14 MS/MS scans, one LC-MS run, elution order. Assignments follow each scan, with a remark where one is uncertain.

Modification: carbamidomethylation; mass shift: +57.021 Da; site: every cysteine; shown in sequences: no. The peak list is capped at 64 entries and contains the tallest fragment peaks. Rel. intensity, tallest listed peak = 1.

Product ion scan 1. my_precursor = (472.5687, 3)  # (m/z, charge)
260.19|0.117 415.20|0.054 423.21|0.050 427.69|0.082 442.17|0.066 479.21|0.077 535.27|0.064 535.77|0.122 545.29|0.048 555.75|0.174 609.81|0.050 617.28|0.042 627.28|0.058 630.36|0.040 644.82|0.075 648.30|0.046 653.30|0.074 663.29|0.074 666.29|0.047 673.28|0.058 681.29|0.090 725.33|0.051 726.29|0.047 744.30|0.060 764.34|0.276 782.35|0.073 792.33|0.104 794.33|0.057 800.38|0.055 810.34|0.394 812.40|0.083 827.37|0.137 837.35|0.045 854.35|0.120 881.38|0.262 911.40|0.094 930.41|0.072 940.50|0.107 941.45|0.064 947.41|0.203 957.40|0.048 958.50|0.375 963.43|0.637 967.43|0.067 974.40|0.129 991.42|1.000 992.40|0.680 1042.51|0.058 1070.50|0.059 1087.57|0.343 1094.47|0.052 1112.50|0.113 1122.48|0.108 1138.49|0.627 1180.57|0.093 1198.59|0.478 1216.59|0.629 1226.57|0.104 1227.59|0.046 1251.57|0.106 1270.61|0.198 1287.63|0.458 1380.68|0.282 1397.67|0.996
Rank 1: QAEEEREHFLK (prob. 0.95)
Cleavages seen: 5 of 10; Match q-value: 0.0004; Order not shown by the fragments: E5-F9, L10-K11
Interpreted peaks: 991.42 [b8-H2O], 992.40 [b8-NH3], 1216.59 [y9], 1138.49 [b9-H2O], 1198.59 [y9-H2O], 1287.63 [y10], 958.50 [y7], 1087.57 [y8], 1270.61 [y10-NH3], 535.77 [y8-NH3^2], 854.35 [b7-H2O], 260.19 [y2], 940.50 [y7-H2O], 1251.57 [b10-H2O], 427.69 [b7-H2O^2], 535.27 [y8-H2O^2], 725.33 [b6-H2O], 423.21 [internal-REH], 726.29 [b6-NH3]

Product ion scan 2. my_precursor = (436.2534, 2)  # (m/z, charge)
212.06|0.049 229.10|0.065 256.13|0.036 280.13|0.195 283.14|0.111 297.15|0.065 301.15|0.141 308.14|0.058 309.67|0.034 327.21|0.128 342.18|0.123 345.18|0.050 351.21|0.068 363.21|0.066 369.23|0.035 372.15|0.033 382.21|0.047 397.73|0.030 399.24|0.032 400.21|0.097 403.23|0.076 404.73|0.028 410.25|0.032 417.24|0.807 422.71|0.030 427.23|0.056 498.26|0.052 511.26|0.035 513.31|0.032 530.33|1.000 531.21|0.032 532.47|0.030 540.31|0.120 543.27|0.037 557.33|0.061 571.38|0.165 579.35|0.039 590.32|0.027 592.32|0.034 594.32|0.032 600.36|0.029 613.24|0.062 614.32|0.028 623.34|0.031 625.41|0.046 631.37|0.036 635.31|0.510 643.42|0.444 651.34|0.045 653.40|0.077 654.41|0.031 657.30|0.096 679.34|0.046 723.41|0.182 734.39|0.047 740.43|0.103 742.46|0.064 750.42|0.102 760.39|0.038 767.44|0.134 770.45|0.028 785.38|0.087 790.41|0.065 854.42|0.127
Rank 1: NNIIVNGK (prob. 0.45) or NNILVNGK (prob. 0.45)
Interpreted peaks (best match): 530.33 [y5], 417.24 [y4], 643.42 [y6], 301.15 [y3-NH3], 327.21 [internal-IVN], 342.18 [b3], 740.43 [y7-NH3], 400.21 [y4-NH3], 229.10 [b2], 651.34 [b6-NH3], 513.31 [y5-NH3]

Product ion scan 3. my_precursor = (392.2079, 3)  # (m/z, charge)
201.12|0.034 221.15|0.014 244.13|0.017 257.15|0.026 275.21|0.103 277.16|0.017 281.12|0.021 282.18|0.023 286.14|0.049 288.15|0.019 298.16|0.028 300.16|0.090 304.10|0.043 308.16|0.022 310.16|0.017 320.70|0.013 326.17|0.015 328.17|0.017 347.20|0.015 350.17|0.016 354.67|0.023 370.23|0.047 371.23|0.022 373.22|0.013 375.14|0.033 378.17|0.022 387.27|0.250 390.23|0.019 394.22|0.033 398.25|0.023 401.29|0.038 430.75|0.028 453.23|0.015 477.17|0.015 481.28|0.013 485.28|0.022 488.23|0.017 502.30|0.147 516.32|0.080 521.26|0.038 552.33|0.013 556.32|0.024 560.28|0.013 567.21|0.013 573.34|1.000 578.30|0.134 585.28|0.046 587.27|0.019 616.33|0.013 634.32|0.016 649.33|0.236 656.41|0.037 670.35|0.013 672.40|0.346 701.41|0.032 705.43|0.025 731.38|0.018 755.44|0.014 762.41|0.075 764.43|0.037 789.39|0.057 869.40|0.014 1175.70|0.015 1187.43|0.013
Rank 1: DLSPLAGMDKK (prob. 0.95)
Cleavages seen: 5 of 10; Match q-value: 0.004; Order not shown by the fragments: D1-P4, G7-M8
Interpreted peaks: 649.33 [y6], 578.30 [y5], 275.21 [y2], 762.41 [y7], 201.12 [a2], 288.15 [a3], 390.23 [y3], 560.28 [y5-H2O]

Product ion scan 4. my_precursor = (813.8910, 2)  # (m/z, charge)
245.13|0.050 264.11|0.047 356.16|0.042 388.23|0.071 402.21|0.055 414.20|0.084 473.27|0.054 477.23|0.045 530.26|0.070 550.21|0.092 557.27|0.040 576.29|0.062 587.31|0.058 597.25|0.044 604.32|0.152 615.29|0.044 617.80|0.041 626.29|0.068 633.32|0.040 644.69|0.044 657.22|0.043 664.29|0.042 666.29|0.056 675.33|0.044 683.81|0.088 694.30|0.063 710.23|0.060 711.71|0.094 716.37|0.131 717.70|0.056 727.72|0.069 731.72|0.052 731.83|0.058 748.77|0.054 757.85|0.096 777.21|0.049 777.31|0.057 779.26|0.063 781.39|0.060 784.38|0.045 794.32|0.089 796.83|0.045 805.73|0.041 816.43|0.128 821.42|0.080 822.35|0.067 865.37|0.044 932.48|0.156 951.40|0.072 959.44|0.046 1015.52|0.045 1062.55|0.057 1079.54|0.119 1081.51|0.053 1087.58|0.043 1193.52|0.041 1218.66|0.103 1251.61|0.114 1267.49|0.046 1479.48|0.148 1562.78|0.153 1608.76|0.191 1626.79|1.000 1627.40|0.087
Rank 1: LFDTAM(+15.99)DTISQGGVR (prob. 0.90)
Cleavages seen: 5 of 14; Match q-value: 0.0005; Order not shown by the fragments: L1-F2, A5-M6, D7-Q11, G12-R15
Interpreted peaks: 932.48 [y9], 1251.61 [y12], 683.81 [y13^2], 388.23 [y4], 530.26 [b5-H2O], 626.29 [y12^2], 477.23 [b4], 1015.52 [y10-CH4SO], 617.80 [y12-NH3^2]

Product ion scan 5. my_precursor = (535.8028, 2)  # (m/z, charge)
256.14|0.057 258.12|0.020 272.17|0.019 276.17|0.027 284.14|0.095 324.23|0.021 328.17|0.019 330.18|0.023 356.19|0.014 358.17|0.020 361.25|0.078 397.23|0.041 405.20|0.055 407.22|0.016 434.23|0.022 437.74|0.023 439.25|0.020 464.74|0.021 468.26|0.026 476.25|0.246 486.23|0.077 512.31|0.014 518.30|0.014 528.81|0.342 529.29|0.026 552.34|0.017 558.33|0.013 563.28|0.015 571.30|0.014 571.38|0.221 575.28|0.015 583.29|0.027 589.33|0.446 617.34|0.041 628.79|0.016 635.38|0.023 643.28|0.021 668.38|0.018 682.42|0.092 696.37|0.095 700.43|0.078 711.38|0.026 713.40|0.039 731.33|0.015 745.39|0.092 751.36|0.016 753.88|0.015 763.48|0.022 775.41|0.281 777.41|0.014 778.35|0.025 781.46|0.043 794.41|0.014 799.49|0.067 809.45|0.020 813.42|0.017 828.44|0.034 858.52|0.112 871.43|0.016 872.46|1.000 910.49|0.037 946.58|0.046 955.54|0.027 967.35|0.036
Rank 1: VVPWIAETR (prob. 0.99)
Cleavages seen: 6 of 8; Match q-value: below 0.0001; Order not shown by the fragments: T8-R9
Interpreted peaks: 872.46 [y7], 589.33 [y5], 775.41 [y6], 476.25 [y4], 405.20 [y3], 276.17 [y2]

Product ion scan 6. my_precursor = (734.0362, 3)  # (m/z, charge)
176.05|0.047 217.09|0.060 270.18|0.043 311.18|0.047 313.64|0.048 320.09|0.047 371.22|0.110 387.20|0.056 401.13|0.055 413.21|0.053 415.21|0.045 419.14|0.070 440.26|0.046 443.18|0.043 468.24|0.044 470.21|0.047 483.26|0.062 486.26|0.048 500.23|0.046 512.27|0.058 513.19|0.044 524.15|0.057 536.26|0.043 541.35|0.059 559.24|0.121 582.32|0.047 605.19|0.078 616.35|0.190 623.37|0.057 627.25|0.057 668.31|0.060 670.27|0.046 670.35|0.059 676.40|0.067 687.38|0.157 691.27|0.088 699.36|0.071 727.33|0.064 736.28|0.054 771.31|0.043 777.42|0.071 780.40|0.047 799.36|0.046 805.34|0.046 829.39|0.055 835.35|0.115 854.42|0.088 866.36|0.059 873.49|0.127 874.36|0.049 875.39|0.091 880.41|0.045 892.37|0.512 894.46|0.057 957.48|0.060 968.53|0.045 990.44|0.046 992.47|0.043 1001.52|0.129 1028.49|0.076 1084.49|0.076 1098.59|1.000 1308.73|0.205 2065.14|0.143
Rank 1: GVITDSDGM(+15.99)PLPGASVAVQGGQK (prob. 0.90)
Cleavages seen: 9 of 22; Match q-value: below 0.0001; Order not shown by the fragments: G1-I3, S6-M9, P10-L11, G13-A14, S15-V16, V18-K23
Interpreted peaks: 1098.59 [y12], 892.37 [b9], 1308.73 [y14], 616.35 [y6], 687.38 [y7], 1001.52 [y11], 873.49 [y9], 371.22 [b4], 1084.49 [b11-H2O], 419.14 [internal-TDSD], 727.33 [b8-H2O], 483.26 [internal-PGASVA], 217.09 [internal-TD], 670.35 [y7-NH3], 874.36 [b9-H2O], 486.26 [b5], 320.09 [internal-DGM(+15.99)], 468.24 [b5-H2O], 270.18 [b3]

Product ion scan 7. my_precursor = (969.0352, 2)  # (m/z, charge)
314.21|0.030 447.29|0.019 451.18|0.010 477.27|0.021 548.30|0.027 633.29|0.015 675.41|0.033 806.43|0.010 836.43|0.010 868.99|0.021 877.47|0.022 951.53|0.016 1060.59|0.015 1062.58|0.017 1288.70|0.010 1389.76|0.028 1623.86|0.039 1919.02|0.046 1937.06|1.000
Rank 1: SLIYATDINATVLDTAKK (prob. 0.90)
Cleavages seen: 8 of 17; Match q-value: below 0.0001; Order not shown by the fragments: S1-L2, D7-I8, N9-V12, L13-D14, T15-K18
Interpreted peaks: 1937.06 [precursor], 1623.86 [y15], 675.41 [y6], 314.21 [b3], 1389.76 [y13], 548.30 [b5], 877.47 [b8], 477.27 [b4], 868.99 [y16^2], 447.29 [y4], 1060.59 [y10], 1288.70 [y12]

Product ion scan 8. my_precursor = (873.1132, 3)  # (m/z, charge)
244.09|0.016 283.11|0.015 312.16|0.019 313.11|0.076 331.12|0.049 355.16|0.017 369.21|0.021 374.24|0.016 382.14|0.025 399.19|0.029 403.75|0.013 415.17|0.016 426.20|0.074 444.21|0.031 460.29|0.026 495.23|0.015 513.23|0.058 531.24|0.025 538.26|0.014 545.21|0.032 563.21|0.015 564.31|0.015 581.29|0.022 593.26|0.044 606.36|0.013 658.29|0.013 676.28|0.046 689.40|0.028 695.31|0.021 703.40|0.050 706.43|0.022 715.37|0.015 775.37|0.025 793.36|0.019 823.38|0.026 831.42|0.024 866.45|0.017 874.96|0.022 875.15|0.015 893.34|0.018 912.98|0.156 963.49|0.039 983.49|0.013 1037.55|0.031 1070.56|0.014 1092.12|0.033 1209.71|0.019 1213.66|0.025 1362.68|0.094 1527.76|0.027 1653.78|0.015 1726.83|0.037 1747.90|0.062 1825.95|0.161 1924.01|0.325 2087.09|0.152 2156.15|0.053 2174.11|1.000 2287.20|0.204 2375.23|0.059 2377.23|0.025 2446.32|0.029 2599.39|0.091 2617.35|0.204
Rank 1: DGASISYVGSDENIKEFVVFANKK (prob. 0.90)
Cleavages seen: 9 of 23; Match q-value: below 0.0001; Order not shown by the fragments: D1-A3, G9-I14, K15-V18, V19-F20, A21-K24
Interpreted peaks: 2174.11 [y19], 1924.01 [y17], 2287.20 [y20], 912.98 [y16^2], 2087.09 [y18], 313.11 [b4-H2O], 426.20 [b5-H2O], 513.23 [b6-H2O], 2156.15 [y19-H2O], 331.12 [b4], 676.28 [b7-H2O], 444.21 [b5], 689.40 [y6-NH3], 460.29 [y4], 531.24 [b6], 775.37 [b8-H2O], 706.43 [y6], 1209.71 [y10], 793.36 [b8], 244.09 [b3]

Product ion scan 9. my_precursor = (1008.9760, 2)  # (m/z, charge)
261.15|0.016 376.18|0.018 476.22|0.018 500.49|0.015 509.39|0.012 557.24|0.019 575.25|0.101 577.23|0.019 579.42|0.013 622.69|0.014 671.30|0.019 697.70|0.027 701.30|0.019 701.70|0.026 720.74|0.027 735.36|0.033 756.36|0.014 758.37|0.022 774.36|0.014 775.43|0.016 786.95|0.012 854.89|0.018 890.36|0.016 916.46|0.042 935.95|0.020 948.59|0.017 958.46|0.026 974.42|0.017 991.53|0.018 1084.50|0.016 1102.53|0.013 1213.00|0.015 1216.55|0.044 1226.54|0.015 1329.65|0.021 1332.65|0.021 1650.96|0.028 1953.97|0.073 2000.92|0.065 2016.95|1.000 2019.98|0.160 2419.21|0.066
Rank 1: M(+15.99)ENLALIDSFSEFKDNK (prob. 0.90)
Cleavages seen: 7 of 16; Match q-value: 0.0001; Order not shown by the fragments: M1-A5, S9-K14
Interpreted peaks: 2016.95 [precursor], 575.25 [b5], 1216.55 [y10], 916.46 [b8], 1329.65 [y11], 935.95 [b16^2], 671.30 [b6-NH3], 557.24 [b5-H2O], 376.18 [y3], 261.15 [y2], 1084.50 [y9-NH3]

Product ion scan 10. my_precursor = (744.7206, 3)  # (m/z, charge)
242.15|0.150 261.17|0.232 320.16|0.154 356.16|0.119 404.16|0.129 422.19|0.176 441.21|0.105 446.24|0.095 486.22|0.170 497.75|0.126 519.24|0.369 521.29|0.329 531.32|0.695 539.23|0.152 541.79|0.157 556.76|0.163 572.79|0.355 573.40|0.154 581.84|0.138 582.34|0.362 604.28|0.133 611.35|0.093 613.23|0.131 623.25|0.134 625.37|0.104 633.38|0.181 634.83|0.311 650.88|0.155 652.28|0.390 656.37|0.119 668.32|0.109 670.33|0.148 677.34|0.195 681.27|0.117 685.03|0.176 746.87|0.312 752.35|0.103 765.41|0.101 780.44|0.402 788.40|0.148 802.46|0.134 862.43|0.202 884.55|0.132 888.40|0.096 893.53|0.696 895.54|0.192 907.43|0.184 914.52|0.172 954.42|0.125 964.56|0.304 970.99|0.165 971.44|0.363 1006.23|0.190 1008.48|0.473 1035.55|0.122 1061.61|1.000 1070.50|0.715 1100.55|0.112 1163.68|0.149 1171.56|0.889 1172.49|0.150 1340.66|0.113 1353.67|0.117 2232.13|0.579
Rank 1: YKGDGMYVGVTPALFINMKK (prob. 0.90)
Cleavages seen: 9 of 19; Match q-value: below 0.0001; Order not shown by the fragments: Y1-K2, G3-M6, Y7-G9, I16-K20
Interpreted peaks: 1061.61 [y9], 1171.56 [b11], 1070.50 [b10], 893.53 [y7], 531.32 [y9^2], 780.44 [y6], 652.28 [b6], 971.44 [b9], 964.56 [y8], 633.38 [y5], 486.22 [b9^2], 970.99 [y18^2], 650.88 [y12-H2O^2], 320.16 [internal-YVG], 670.33 [b13^2], 581.84 [y10^2], 954.42 [b9-NH3]

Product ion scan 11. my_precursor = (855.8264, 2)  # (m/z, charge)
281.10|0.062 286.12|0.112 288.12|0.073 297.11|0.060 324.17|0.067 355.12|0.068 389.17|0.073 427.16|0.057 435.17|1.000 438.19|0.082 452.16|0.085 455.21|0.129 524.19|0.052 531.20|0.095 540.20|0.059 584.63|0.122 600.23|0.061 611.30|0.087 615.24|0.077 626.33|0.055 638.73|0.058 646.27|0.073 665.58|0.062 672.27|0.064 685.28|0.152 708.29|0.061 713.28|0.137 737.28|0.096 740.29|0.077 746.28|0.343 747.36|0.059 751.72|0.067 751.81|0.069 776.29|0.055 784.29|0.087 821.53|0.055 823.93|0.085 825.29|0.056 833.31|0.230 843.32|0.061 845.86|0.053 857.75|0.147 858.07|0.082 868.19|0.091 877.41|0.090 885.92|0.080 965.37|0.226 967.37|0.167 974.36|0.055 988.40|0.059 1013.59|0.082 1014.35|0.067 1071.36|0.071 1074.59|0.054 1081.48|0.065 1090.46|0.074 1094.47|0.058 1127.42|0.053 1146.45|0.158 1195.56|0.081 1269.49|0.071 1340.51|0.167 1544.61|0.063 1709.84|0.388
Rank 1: EENAGGGMPMGGGMPGMM (prob. 0.90)
Cleavages seen: 6 of 17; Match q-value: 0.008; Order not shown by the fragments: E1-G7, G11-M14, P15-G16
Interpreted peaks: 435.17 [y4], 746.28 [b8], 965.37 [y10], 737.28 [y8], 531.20 [internal-PMGGGM], 615.24 [b7], 355.12 [b3-H2O], 1014.35 [b11-NH3], 281.10 [y2], 843.32 [b9], 540.20 [b6-H2O], 974.36 [b10], 1127.42 [b13-H2O]

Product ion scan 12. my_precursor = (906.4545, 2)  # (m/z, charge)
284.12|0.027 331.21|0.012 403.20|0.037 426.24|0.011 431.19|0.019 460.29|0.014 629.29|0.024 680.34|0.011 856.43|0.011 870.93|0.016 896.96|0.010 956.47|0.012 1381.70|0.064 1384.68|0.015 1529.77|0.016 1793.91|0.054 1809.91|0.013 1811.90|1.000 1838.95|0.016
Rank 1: APDFPTGGIIYGYEGVR (prob. 0.90)
Cleavages seen: 7 of 16; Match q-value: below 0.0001; Order not shown by the fragments: P2-D3, P5-T6, G7-I9, I10-Y11, G12-E14, G15-R17
Interpreted peaks: 1811.90 [precursor], 1381.70 [y13], 403.20 [a4], 284.12 [b3], 629.29 [b6], 431.19 [b4], 870.93 [y16^2], 956.47 [y8], 331.21 [y3], 856.43 [b9], 680.34 [y6]

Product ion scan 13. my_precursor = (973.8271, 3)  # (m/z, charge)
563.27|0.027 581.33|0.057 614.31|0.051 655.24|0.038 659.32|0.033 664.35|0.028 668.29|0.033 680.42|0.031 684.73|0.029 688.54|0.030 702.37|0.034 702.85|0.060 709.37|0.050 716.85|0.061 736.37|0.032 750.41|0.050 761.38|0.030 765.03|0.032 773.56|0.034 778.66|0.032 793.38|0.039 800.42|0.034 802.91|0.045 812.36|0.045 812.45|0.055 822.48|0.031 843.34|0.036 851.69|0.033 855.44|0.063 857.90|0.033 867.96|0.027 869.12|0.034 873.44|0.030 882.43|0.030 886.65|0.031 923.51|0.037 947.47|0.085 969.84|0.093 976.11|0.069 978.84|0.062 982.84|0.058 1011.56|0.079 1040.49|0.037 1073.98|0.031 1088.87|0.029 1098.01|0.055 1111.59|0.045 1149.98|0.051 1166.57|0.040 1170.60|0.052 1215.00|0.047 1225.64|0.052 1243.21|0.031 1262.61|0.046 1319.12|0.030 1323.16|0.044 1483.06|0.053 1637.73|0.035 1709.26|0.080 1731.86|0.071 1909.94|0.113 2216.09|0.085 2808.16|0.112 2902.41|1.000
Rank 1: YLTNVLM(+15.99)HSLQNYTNTSTIQYGLTK (prob. 0.45) or YLTNVIM(+15.99)HSLQNYTNTSTIQYGLTK (prob. 0.45)
Interpreted peaks (best match): 1909.94 [b16], 2216.09 [y19], 1731.86 [y15], 581.33 [y5], 1170.60 [b10-H2O], 1225.64 [y11], 1262.61 [y22-H2O^2], 1111.59 [y10], 793.38 [y14-H2O^2], 1040.49 [b18-H2O^2], 923.51 [y8], 736.37 [y13-H2O^2], 822.48 [y7]

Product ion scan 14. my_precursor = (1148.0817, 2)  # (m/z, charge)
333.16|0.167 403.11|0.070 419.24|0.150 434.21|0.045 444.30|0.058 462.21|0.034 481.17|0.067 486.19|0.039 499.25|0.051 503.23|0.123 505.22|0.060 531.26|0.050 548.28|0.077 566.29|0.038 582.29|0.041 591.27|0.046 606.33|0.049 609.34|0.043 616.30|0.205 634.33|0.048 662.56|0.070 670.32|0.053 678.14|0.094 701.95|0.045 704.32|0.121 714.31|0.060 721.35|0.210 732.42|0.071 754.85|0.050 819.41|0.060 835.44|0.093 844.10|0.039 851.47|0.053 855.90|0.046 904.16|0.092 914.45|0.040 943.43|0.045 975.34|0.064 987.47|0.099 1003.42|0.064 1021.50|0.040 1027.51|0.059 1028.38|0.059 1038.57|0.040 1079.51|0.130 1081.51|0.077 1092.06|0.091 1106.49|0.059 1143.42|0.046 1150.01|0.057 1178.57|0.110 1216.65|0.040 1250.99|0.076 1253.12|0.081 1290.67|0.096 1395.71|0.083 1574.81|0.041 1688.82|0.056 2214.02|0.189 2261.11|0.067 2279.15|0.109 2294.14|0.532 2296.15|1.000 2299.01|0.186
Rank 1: NFATSISPWIVTMDALEPFR (prob. 0.90)
Cleavages seen: 8 of 19; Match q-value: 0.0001; Order not shown by the fragments: N1-A3, S5-I6, P8-I10, T12-L16, P18-R20
Interpreted peaks: 721.35 [b7], 616.30 [b6-H2O], 333.16 [b3], 419.24 [y3], 1079.51 [y9], 503.23 [b5-H2O], 704.32 [b7-NH3], 1178.57 [y10], 987.47 [b9-NH3], 548.28 [y4], 531.26 [y4-NH3], 606.33 [a6], 634.33 [b6], 434.21 [b4], 1574.81 [y13], 1216.65 [b11]

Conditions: The sample under study is from Flavobacterium johnsoniae. Digested with trypsin. Spectrometer: timsTOF Pro.